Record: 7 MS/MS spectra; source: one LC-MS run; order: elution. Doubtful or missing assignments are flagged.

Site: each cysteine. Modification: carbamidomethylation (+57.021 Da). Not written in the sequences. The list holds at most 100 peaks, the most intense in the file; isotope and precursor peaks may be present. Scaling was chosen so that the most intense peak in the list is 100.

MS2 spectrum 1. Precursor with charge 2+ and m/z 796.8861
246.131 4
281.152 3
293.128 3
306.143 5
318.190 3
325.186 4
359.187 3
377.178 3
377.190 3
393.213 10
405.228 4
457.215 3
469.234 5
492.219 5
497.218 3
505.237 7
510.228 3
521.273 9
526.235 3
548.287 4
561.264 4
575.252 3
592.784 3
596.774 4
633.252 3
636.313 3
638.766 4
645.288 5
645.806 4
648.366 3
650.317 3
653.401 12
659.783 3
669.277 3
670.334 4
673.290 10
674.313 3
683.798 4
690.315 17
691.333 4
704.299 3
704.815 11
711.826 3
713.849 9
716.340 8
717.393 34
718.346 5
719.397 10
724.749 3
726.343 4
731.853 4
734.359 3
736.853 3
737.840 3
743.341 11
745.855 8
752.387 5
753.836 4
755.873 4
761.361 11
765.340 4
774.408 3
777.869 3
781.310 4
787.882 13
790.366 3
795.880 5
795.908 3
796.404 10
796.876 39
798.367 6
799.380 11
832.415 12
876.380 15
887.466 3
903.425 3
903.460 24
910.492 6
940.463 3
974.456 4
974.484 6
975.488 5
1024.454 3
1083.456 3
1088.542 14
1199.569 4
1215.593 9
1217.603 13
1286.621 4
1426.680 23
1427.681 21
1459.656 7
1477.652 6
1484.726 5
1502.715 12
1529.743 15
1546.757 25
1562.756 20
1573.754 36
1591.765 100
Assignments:
- y3, 393.213
- y4, 521.273
- y6, 717.393
- y7, 832.415
- y8, 903.460
- y9, 974.484
- y10, 1088.542
- b3, 306.143
- b4, 377.178
- b5, 505.237
- b7, 690.315
- b8, 761.361
- b9, 876.380
- y9-CH4SO, 910.492
- y11-NH3, 1199.569
- b7-NH3, 673.290
- b8-H2O, 743.341
- prec-H2O++, 787.882
- int. PVQ, 325.186
- y9 isotope, 975.488
Interpretation: SAFAQNAADPVQM[+15.9949]VK
Posterior probability: 99%
Termini: one end was not made by the enzyme

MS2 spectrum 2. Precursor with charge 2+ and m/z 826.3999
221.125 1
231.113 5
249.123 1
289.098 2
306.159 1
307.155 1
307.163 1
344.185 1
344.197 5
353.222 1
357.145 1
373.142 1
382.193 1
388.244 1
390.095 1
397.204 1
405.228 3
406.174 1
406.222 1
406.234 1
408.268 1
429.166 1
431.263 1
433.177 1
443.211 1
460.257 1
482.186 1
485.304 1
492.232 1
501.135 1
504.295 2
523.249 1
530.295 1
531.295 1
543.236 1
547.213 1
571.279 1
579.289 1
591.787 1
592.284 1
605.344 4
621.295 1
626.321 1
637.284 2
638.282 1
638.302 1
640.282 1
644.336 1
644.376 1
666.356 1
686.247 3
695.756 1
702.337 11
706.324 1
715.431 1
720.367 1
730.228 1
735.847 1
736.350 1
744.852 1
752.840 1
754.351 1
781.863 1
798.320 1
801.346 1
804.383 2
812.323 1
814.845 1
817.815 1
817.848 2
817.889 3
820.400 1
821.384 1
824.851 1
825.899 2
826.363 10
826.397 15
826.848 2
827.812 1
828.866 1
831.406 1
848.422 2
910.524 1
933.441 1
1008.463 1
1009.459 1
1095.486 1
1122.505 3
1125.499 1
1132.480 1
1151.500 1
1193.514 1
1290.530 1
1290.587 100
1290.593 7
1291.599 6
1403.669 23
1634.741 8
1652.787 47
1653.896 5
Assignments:
- y2, 306.159
- y3, 405.228
- y4, 504.295
- y5, 605.344
- y6, 720.367
- y7, 848.422
- y8, 1008.463
- y9, 1122.505
- y10, 1193.514
- y11, 1290.593
- y12, 1403.669
- y12++, 702.337
- b2, 249.123
- b5, 530.295
- b6, 644.336
- b7, 804.383
- y7-NH3, 831.406
- y11-NH3++, 637.284
- b2-H2O, 231.113
- b3-H2O, 344.197
- b6-H2O, 626.321
- a2, 221.125
- prec-NH3++, 817.889
- prec++, 826.397
- y3 isotope, 406.234
- y8 isotope, 1009.459
- y11 isotope, 1291.599
Interpretation: FTLPANCQDTVVMR
Posterior probability: 99%
Termini: one end was not made by the enzyme

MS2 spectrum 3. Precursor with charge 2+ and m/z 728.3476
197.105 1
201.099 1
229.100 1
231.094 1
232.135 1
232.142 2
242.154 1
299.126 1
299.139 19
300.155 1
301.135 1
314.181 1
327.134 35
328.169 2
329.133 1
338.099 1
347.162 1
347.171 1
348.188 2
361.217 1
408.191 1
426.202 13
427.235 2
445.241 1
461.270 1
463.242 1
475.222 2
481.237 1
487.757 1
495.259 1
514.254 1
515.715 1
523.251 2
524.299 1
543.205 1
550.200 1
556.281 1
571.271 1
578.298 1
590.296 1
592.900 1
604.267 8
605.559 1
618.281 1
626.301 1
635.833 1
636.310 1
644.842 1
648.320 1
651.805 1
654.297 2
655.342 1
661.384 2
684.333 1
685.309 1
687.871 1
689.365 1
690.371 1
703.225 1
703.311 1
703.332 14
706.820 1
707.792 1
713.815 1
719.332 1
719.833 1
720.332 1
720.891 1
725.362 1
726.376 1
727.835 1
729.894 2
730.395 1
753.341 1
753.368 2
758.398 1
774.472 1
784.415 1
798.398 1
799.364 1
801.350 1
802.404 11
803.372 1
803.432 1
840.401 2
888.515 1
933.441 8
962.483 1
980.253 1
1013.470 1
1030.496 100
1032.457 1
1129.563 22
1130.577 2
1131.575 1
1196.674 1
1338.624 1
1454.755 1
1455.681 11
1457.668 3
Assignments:
- y2, 232.142
- y3, 347.171
- y4, 475.222
- y5, 604.267
- y6, 703.332
- y7, 802.404
- y8, 933.441
- y9, 1030.496
- y10, 1129.563
- b2, 327.134
- b3, 426.202
- b4, 523.251
- b5, 654.297
- b6, 753.368
- y9-NH3, 1013.470
- y10-H2O++, 556.281
- b3-H2O, 408.191
- a2, 299.139
- a4, 495.259
- a5, 626.301
- a6, 725.362
- prec-H2O++, 719.332
- prec, 1455.681
- int. PM, 229.100
- int. VPM, 328.169
- int. VPMV, 427.235
- int. PMVVEQ, 684.333
- prec-H2O++ isotope, 719.833
- prec-H2O++ 2nd isotope, 720.332
Interpretation: YYVPMVVEQDGR
Posterior probability: 99%
Termini: one end was not made by the enzyme

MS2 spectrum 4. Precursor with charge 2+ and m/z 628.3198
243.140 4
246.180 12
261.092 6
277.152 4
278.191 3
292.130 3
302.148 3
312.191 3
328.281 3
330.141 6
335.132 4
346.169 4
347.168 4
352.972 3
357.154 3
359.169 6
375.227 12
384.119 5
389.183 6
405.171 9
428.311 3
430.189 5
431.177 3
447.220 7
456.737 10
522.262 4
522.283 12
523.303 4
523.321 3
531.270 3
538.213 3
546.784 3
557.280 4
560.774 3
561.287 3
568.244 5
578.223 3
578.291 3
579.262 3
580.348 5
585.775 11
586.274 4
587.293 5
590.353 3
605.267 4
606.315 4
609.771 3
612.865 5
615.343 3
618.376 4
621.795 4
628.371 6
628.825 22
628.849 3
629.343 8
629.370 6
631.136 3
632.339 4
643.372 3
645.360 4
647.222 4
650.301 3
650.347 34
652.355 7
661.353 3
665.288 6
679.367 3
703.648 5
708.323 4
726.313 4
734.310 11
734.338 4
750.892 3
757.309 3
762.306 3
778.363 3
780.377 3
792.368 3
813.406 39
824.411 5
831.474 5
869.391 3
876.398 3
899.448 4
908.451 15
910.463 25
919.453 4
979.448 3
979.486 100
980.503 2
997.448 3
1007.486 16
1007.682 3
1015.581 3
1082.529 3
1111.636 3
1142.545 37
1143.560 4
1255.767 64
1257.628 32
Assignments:
- y2, 246.180
- y3, 375.227
- y4, 522.283
- y5, 650.347
- y6, 813.406
- y7, 910.463
- y8, 979.486
- y9, 1142.545
- b2, 277.152
- b3, 346.169
- b6, 734.338
- y5-H2O, 632.339
- y7-NH3++, 447.220
- int. YS[-18.0106]P, 330.141
- int. PYQ, 389.183
- int. PYQFE, 665.288
Interpretation: LYS[-18.0106]PYQFEVK
Posterior probability: 90%

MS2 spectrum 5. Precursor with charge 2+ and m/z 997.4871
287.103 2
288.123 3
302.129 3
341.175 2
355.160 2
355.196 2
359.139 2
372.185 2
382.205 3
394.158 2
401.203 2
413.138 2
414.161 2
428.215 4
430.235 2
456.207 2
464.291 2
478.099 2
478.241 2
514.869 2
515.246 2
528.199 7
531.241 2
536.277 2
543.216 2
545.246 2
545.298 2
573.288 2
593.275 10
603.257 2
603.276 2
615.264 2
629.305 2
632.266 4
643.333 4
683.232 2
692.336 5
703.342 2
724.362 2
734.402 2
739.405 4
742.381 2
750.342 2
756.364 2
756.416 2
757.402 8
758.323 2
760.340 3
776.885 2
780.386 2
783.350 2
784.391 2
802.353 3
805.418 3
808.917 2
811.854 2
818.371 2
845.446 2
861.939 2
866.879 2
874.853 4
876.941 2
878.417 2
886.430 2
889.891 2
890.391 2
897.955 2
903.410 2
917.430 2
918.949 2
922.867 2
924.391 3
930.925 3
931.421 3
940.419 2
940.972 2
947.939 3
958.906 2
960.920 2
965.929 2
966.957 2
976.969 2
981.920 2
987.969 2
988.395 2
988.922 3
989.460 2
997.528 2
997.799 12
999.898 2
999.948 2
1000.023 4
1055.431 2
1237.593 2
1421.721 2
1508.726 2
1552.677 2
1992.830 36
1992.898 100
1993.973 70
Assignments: no ion series assigned
Interpretation: unknown

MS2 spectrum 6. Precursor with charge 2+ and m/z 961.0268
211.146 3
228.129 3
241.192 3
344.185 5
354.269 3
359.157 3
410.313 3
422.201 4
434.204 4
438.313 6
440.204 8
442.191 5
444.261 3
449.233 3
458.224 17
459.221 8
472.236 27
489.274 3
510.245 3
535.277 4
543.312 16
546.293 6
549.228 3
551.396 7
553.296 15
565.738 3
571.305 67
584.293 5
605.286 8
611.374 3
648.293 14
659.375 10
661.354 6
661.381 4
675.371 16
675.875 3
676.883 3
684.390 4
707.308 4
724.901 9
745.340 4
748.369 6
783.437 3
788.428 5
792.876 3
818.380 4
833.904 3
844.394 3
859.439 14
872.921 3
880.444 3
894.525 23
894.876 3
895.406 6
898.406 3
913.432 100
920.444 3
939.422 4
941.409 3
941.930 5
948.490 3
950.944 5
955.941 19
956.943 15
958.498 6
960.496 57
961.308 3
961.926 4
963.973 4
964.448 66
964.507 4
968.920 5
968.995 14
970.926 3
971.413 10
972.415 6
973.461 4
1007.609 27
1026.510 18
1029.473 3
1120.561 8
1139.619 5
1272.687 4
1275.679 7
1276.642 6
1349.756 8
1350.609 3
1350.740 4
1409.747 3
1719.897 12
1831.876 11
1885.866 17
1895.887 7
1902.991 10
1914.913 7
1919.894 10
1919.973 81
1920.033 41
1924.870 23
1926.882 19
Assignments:
- y5, 605.286
- y8, 913.432
- y9, 1026.510
- y10, 1139.619
- y12, 1349.756
- y12++, 675.371
- y13++, 724.901
- b3, 344.185
- b4, 472.236
- b5, 571.305
- b8, 894.525
- b9, 1007.609
- y4-H2O, 458.224
- y4-NH3, 459.221
- y8-H2O, 895.406
- b5-H2O, 553.296
- a5, 543.312
- prec, 1920.033
- int. TEQ, 359.157
- y12++ isotope, 675.875
Interpretation: ITEQVPLIIPPNEQNSK with an M+1 precursor
Posterior probability: 70%
Other contenders: something unlisted, probability 30%

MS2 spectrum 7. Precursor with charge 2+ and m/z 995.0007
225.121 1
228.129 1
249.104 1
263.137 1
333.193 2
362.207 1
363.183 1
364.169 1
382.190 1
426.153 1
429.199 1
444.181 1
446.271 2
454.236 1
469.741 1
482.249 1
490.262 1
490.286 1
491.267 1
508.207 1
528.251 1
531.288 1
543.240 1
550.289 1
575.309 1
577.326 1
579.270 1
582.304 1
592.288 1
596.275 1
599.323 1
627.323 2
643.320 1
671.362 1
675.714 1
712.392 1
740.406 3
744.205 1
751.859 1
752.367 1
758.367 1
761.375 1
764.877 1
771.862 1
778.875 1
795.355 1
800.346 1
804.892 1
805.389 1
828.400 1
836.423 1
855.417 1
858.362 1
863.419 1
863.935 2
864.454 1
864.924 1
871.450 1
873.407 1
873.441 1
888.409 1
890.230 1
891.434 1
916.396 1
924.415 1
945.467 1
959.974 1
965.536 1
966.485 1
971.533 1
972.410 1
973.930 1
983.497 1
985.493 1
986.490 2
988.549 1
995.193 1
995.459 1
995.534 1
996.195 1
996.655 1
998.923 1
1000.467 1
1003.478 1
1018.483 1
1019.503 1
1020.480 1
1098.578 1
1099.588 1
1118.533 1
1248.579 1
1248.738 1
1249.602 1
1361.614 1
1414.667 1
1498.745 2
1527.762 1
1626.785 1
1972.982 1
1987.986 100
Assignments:
- y2, 333.193
- y3, 446.271
- y4, 575.309
- y6, 761.375
- y8, 1018.483
- y10, 1248.579
- y12, 1498.745
- y13, 1626.785
- y14++, 863.419
- b2, 263.137
- b3, 362.207
- b4, 490.262
- b5, 627.323
- b6, 740.406
- b7, 871.450
- b9, 1098.578
- b13++, 771.862
- b14++, 828.400
- y7-NH3, 873.407
- y8-H2O, 1000.467
- y13-H2O++, 804.892
- a5, 599.323
- prec-H2O++, 985.493
- prec, 1987.986
- y13-H2O++ isotope, 805.389
- b9 isotope, 1099.588
Interpretation: VYVQHLMVQEGEELWK with an M+1 precursor
Posterior probability: 90%

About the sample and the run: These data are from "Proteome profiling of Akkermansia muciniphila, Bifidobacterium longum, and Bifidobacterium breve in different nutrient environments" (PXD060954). Source organism: Akkermansia muciniphila ATCC BAA-835. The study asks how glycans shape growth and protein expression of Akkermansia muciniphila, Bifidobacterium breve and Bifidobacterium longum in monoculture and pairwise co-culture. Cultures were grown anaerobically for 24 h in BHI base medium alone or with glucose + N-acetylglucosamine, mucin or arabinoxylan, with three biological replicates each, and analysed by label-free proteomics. Experimental condition: strain: ATCC BAA-835; treatment: monoculture; medium: BHI base medium; material: cell pellet; time: 24 h. Proteins were proteolysed with trypsin. Spectrometer: timsTOF Pro.